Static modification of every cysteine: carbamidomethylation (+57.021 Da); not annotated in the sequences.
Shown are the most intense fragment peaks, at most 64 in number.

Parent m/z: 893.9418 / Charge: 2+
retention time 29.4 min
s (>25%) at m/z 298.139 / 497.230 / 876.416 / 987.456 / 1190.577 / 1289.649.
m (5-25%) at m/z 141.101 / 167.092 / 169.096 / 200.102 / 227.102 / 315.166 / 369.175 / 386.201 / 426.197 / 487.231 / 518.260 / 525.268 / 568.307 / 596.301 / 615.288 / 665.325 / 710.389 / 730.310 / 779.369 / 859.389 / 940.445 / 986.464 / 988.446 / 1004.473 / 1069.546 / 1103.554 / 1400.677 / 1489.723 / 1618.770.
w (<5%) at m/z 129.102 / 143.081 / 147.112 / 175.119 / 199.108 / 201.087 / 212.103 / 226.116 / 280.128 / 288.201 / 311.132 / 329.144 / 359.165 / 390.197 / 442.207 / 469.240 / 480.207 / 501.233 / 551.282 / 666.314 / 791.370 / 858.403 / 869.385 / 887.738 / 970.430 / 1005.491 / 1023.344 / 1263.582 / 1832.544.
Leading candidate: APEAQVSVQPNFQQDK at M+1
Match confidence: 90%
Modifications: none
Calculated mass: 1784.8693 Da
Matched intensity: 85%
Bond coverage: 13 of 15
Protein match: Prostaglandin-H2 D-isomerase (PTGDS, P41222)
Species: Homo sapiens
Precursor neutral mass: 1785.869 Da (M+1 peak)
Order not fixed by the main ion series: A1-P2, Q14-D15
Ion assignments: 147.112 [y1], 390.197 [y3], 518.260 [y4], 665.325 [y5], 779.369 [y6], 876.416 [y7], 1004.473 [y8], 1103.554 [y9], 1190.577 [y10], 1289.649 [y11], 169.096 [b2], 298.139 [b3], 369.175 [b4], 497.230 [b5], 596.301 [b6], 129.102 [y1-18], 501.233 [y4-17], 858.403 [y7-18], 859.389 [y7-17], 986.464 [y8-18], 987.456 [y8-17], 1400.677 [y12-17], 280.128 [b3-18], 480.207 [b5-17], 666.314 [b7-17], 141.101 [a2], 469.240 [a5], 568.307 [a6], 199.108 [internal-PE-28], 200.102 [internal-AQ], 201.087 [internal-EA], 212.103 [internal-PN], 226.116 [internal-QP], 227.102 [internal-PE], 311.132 [internal-EAQ-18], 315.166 [internal-QVS], 329.144 [internal-EAQ], 386.201 [internal-AQVS], 426.197 [internal-PEAQ], 487.231 [internal-QPNF], 525.268 [internal-PEAQV], 615.288 [internal-PNFQQ], 730.310 [internal-PNFQQD]

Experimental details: Sample origin: Homo sapiens. Recorded for this sample: material: urine; method: MStern blot, Q Exactive, 75 min gradient, DDA. Peptides were fragmented with HCD.